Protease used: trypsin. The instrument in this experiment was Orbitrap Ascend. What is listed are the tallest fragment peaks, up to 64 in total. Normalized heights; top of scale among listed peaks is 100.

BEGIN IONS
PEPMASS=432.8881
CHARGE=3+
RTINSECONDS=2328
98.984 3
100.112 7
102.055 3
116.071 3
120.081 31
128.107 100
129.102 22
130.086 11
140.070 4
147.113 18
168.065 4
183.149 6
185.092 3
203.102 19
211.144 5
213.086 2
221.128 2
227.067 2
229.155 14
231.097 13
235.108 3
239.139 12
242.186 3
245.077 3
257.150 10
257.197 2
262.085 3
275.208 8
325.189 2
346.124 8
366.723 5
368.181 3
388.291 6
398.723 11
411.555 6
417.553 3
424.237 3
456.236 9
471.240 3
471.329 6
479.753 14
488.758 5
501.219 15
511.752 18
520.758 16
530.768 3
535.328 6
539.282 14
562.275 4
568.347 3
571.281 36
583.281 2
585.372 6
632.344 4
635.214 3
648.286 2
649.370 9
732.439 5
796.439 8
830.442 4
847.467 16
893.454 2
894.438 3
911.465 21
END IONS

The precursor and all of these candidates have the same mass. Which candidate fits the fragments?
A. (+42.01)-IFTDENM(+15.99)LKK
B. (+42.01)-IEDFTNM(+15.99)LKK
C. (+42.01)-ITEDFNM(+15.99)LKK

Choice C ((+42.01)-ITEDFNM(+15.99)LKK).

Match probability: 90%
Assignments: 102.055 [E immonium]; 120.081 [F immonium]; 128.107 [a1]; 129.102 [y1-H2O]; 130.086 [y1-NH3]; 147.113 [y1]; 203.102 [internal-TE-CO]; 213.086 [internal-TE-H2O]; 227.067 [internal-ED-H2O]; 229.155 [a2]; 231.097 [internal-TE]; 239.139 [b2-H2O]; 242.186 [internal-LK]; 245.077 [internal-ED]; 257.150 [b2]; 257.197 [y2-H2O]; 262.085 [internal-NM(+15.99)]; 275.208 [y2]; 325.189 [y5^2]; 346.124 [internal-TED]; 366.723 [y6-CH4SO^2]; 368.181 [b3-H2O]; 388.291 [y3]; 398.723 [y6^2]; 411.555 [precursor-CH4SO^3]; 424.237 [y7-CH4SO^2]; 456.236 [y7^2]; 471.329 [y4-CH4SO]; 488.758 [y8-CH4SO^2]; 501.219 [b4]; 511.752 [y8-H2O^2]; 520.758 [y8^2]; 535.328 [y4]; 539.282 [y9-CH4SO^2]; 562.275 [y9-H2O^2]; 571.281 [y9^2]; 585.372 [y5-CH4SO]; 632.344 [y5-NH3]; 648.286 [b5]; 649.370 [y5]; 732.439 [y6-CH4SO]; 796.439 [y6]; 847.467 [y7-CH4SO]; 893.454 [y7-H2O]; 894.438 [y7-NH3]; 911.465 [y7]